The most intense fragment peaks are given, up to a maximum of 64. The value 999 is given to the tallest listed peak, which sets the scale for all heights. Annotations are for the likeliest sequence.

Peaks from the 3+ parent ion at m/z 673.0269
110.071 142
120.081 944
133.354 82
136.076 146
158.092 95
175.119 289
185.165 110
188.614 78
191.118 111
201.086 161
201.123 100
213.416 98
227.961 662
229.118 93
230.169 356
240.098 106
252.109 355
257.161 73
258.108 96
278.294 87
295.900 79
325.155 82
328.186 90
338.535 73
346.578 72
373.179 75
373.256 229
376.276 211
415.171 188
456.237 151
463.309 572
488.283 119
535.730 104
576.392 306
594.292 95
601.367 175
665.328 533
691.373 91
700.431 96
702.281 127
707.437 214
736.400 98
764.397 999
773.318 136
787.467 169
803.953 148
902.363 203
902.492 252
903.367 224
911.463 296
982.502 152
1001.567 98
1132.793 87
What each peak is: 376.276 y1; 463.309 y2; 576.392 y3; 707.437 y4; 594.292 b3; 665.328 b4; 764.397 b5; 911.463 b6; 982.502 b7; 736.400 a5; 201.086 int(AE); 201.123 int(IS); 240.098 int(EQ-H2O); 258.108 int(EQ); 120.081 imm. F; 230.169 whole tag
Peptide call: [TMT6plex]-C[Carbamidomethyl]GFAVFAAEQMISK[TMT6plex]
Match confidence: 0.99
Alternative assignments: none close
Mods: a TMT 6/10/11-plex tag on the N-terminus, carbamidomethylation on C1 and a TMT 6/10/11-plex tag on K14
Elemental formula: C85[13C]8H147N19[15N]2O24S2
Calculated monoisotopic mass: 2016.0578 Da
Error: +0.5 ppm
Share of listed intensity explained: 49%
Bond coverage: 9 of 13
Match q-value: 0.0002
Organism: Drosophila melanogaster
Measured neutral mass: 2016.059 Da

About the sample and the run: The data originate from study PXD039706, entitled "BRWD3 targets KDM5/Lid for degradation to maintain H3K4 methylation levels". Organism: Drosophila melanogaster. Conditions of this sample: material: embryos; time: 18-24 h after egg laying; extract: anti-HA immunoprecipitation; mixed conditions: BRWD3-HA IP and Oregon-R control IP, 3 replicates each. Proteolysis was carried out with trypsin. Mass spectrometer Orbitrap Fusion, fragmentation HCD.